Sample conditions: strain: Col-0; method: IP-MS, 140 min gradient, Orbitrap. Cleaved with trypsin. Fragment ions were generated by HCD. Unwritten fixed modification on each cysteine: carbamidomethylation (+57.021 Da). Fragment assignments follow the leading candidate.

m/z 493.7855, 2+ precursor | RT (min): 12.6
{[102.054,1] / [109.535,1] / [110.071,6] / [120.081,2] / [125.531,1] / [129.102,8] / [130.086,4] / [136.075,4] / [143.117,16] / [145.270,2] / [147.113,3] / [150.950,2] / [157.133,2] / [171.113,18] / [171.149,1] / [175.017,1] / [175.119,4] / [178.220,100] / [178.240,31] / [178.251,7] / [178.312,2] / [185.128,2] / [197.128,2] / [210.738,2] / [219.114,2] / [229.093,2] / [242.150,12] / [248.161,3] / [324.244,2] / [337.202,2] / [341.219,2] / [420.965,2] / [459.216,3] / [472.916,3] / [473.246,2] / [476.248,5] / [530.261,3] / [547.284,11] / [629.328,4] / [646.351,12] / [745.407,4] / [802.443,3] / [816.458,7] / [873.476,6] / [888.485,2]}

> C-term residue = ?
Residue: lysine (K).

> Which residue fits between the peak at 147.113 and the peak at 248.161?
The spacing comes out at 101.048. That corresponds to threonine (T), residue mass 101.048.

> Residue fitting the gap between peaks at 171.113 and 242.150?
The separation is 71.037, consistent with alanine (A) at residue mass 71.037.

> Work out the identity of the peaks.
m/z 129.102: y1-H2O
m/z 130.086: y1-NH3
m/z 143.117: a2
m/z 147.113: y1
m/z 171.113: b2
m/z 242.150: b3
m/z 248.161: y2
m/z 341.219: b4
m/z 459.216: y4-NH3
m/z 476.248: y4
m/z 530.261: y5-NH3
m/z 547.284: y5
m/z 629.328: y6-NH3
m/z 646.351: y6
m/z 816.458: y8

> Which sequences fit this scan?
VAAVVANNTK, 99%

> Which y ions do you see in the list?
y1, y2, y4, y5, y6 and y8.

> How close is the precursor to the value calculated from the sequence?
The error is +0.8 ppm, given a calculated m/z of 493.7851.

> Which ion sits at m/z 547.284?
The ion observed at m/z 547.284 is y5. It represents the last 5 residues (ANNTK), charge 1+.

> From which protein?
At2g44430 (At2g44430, O64877), residues 498 to 507 (not unique: other genes encoding it, 1).